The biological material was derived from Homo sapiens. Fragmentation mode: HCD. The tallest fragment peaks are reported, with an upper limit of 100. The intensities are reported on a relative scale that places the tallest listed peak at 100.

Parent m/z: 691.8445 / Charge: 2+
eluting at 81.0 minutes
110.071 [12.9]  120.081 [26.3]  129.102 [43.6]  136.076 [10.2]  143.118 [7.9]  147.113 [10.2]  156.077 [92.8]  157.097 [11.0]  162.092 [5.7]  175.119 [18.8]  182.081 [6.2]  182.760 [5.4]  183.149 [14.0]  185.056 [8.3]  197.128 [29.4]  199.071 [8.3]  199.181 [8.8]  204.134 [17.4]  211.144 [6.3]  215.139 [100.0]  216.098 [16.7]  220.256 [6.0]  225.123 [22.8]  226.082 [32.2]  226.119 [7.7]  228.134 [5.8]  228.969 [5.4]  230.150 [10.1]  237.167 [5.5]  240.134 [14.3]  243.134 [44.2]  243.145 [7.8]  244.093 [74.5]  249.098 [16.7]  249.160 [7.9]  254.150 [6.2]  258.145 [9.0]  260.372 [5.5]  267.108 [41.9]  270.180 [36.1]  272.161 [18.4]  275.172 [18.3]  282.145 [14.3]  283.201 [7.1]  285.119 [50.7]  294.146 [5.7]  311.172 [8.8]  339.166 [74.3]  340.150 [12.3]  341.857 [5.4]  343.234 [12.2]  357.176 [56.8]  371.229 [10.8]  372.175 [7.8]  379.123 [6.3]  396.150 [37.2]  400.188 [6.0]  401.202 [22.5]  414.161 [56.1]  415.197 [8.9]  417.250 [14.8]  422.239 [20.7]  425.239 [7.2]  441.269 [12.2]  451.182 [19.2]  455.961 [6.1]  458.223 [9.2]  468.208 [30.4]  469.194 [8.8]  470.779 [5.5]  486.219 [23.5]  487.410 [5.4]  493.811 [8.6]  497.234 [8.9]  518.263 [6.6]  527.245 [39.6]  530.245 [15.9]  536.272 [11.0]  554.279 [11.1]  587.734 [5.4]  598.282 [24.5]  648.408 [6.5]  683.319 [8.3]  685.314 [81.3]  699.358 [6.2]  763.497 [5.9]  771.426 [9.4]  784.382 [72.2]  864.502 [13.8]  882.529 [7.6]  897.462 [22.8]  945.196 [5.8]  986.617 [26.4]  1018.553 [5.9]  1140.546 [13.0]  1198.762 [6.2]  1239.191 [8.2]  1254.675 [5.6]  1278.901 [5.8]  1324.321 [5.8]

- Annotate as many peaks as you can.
  215.139  a2
156.077  y1
685.314  y6
244.093  internal NE
339.166  b3-H2O
784.382  y7
357.176  b3
414.161  y3
285.119  y2
243.134  b2
267.108  y2-H2O
527.245  y4
396.150  y3-H2O
226.082  internal NE-H2O
468.208  b4-H2O
598.282  y5
486.219  b4
897.462  y8
225.123  b2-H2O
401.202  internal SAIE
272.161  internal SAI
216.098  internal NE-CO
240.134  internal VSA-H2O
1140.546  y10
110.071  H immonium
340.150  b3-NH3
371.229  internal LVSA
458.223  a4
258.145  internal VSA
469.194  b4-NH3
372.175  internal IEE
254.150  internal SAI-H2O
228.134  internal LN

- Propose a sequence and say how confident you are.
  {"ELNELVSAIEEH": 0.99}

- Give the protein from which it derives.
  Phosphopentomutase (PGM2, Q96G03), residues 587 to 598.